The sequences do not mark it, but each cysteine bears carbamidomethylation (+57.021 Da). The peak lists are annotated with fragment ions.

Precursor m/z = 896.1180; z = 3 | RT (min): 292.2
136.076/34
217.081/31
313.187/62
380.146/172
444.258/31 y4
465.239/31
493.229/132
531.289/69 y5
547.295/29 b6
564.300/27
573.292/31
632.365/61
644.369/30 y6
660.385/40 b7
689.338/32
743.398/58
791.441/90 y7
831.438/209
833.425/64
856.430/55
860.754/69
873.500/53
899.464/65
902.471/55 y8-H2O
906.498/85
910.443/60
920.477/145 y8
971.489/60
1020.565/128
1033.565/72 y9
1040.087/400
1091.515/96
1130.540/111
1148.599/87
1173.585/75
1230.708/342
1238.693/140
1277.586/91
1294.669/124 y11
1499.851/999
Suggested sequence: HPGALAIM(ox)DDAGNLFNLEFLSPATR, 0.90
Elemental formula: C119H184N32O37S | Calculated monoisotopic mass: 2685.3221 Da | Mass error: +3.8 ppm | Intensity explained: 15% | Backbone bonds with an ion: 9 of 24 | Species: Toxoplasma gondii | Neutral mass: 2685.332 Da
Probable co-eluting peptide: SEYLLPVAPSKPTAPIFLQGLSDLK, charge 3, m/z 895.50; its peaks: b2 217.081, b3 380.146, b4 493.229, y8 873.500, y9 1020.565, y11 1230.708, y14 1499.851

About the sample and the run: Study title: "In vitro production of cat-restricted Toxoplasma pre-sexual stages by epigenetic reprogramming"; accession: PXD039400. Organisms in this study: Homo sapiens and Toxoplasma gondii RH. Sample details: strain: RH AP2XII-1 mAID / AP2XI-2 mAID; material: infected human foreskin fibroblast cells; genotype: AP2XII-1 and AP2XI-2 conditional double knockdown (auxin-inducible degron); treatment: indole-3-acetic acid (AP2 depletion); time: 48 h; medium: DMEM with 10% fetal bovine serum. Digestion protease: trypsin. Note that the instrument was Q Exactive HF.